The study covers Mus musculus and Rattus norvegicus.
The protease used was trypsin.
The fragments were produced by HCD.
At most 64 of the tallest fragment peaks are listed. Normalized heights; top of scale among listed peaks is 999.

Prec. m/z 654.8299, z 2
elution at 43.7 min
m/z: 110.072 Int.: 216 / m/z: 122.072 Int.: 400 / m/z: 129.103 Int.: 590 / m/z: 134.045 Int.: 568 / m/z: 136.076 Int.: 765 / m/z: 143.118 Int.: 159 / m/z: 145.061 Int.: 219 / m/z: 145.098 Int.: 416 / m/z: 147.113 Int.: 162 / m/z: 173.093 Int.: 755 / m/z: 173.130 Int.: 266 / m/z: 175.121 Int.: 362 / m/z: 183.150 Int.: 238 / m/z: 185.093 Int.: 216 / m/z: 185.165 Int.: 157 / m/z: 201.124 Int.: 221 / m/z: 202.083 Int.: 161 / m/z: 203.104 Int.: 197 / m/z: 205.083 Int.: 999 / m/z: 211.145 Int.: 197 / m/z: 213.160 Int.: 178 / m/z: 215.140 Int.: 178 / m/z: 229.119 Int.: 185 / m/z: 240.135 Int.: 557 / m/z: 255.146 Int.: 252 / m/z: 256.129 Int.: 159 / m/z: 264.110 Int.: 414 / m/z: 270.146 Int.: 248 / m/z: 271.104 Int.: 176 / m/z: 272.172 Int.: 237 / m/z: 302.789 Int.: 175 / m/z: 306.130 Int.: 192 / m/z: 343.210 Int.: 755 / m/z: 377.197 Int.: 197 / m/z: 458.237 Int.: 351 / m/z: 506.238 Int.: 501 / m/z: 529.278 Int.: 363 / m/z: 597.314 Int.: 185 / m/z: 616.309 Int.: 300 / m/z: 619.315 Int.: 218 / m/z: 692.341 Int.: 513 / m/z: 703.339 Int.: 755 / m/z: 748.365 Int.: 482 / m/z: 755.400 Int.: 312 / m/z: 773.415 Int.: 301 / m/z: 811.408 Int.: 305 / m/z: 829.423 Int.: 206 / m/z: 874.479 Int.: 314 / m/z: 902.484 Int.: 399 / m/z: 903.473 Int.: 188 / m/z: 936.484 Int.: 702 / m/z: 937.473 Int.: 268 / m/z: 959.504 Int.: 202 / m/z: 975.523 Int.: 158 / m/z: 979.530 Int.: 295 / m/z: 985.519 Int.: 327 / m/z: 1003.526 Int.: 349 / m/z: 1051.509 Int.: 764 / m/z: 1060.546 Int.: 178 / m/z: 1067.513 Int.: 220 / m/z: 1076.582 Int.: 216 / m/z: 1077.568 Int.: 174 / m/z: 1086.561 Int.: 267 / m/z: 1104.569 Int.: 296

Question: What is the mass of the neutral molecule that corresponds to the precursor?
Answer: Multiplying (m/z − 1.00728) by 2 gives a neutral mass of 1307.645 Da.

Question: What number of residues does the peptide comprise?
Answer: Number of residues: 12.

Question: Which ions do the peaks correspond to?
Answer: y1 134.045 | immonium Y 136.076 | b2 145.061 | y2 205.083 | b3-H2O 240.135 | y3 306.130 | b6 692.341 | y7-H2O 755.400 | y7 773.415 | a8 874.479 | b8 902.484 | y8 936.484 | b9-H2O 985.519 | b9 1003.526 | y9 1051.509 | a10 1076.582 | b10-H2O 1086.561 | b10 1104.569

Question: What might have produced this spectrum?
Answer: GSLDYRPLTTAD
Chance of being right: 0.99
Alternative assignments: none